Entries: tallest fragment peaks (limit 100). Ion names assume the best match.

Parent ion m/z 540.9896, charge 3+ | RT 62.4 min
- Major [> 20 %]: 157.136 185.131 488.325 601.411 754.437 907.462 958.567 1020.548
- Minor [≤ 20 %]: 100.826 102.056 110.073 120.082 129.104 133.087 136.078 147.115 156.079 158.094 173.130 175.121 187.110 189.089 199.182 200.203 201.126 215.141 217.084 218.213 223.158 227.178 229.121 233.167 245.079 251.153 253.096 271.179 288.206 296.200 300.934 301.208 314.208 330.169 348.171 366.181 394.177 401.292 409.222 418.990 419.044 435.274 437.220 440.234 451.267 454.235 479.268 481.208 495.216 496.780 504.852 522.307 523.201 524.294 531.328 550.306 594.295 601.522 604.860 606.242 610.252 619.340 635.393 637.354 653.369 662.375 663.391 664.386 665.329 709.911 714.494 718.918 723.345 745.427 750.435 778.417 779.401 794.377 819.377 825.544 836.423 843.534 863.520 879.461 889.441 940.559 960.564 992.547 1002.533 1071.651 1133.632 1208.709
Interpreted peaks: 488.325 = y4, 601.411 = y5, 907.462 = b8, 754.437 = y13²⁺, 958.567 = y8, 157.136 = a2, 1020.548 = b9, 185.131 = b2, 718.918 = y12²⁺, 366.181 = int LDH, 175.121 = y1, 604.860 = y10²⁺, 401.292 = y3, 1071.651 = y9, 217.084 = int DE-CO, 288.206 = y2, 550.306 = b5, 110.073 = imm H, 714.494 = y6, 662.375 = y11²⁺, 437.220 = int ALDH, 201.126 = int IS, 271.179 = y2-NH3, 663.391 = b6, 843.534 = y7, 522.307 = a5, 253.096 = int DH, 173.130 = int IS-CO, 778.417 = b7, 709.911 = y12-H2O²⁺, 879.461 = a8, 199.182 = int II-CO, 301.208 = y5²⁺, 745.427 = y13-H2O²⁺, 454.235 = b8²⁺, 992.547 = a9, 251.153 = int HI, 227.178 = int II, 479.268 = int LDHI, 223.158 = int HI-CO, 1002.533 = b9-H2O, 314.208 = int IIS, 296.200 = int IIS-H2O, 102.056 = imm E, 481.208 = int DHID, 635.393 = a6, 1208.709 = y10, 653.369 = y11-H2O²⁺, 940.559 = y8-H2O, 158.094 = y1-NH3, 245.079 = int DE, 1133.632 = b10, 229.121 = int LD
Rank 1: IALDHIDEIISIIR
Est. probability: 99%
Mass error: +13.7 ppm; Backbone bonds with an ion: 13 of 13; Precursor neutral mass: 1619.947 Da

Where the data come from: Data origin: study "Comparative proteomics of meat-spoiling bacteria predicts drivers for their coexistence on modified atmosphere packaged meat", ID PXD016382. Digested with trypsin. Precursors were fragmented using HCD; instrument: Q Exactive HF-X.